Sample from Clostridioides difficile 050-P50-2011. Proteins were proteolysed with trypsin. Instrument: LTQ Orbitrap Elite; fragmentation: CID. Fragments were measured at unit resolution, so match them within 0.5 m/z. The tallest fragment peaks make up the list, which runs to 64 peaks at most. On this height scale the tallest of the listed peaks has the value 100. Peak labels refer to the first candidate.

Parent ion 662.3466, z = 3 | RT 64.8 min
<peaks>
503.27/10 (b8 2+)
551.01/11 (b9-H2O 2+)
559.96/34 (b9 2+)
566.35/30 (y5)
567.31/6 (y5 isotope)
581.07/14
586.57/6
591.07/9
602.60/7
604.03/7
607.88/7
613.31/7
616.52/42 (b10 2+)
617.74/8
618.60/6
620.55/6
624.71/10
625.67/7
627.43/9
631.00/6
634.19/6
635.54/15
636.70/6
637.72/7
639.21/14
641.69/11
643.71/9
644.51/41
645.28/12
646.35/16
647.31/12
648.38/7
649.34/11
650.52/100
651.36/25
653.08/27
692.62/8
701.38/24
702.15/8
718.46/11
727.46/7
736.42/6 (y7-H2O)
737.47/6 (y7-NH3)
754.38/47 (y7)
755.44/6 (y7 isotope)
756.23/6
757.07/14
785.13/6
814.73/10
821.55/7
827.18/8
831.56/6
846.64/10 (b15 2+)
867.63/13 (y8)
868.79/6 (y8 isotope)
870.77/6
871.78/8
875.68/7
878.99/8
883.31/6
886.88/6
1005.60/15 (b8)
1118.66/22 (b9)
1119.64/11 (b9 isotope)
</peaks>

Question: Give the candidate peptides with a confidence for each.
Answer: ELNKLDYEIISTGNTFK - 99%

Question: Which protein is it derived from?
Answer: Bifunctional purine biosynthesis protein PurH (purH, Q18CW0), residues 21 to 37.

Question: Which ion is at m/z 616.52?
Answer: The ion b10 2+ gives the peak at m/z 616.52; it corresponds to the first 10 residues (ELNKLDYEII), charge 2+.

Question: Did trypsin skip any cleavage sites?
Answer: missed=1; after K4.

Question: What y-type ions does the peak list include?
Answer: y5, y7 and y8.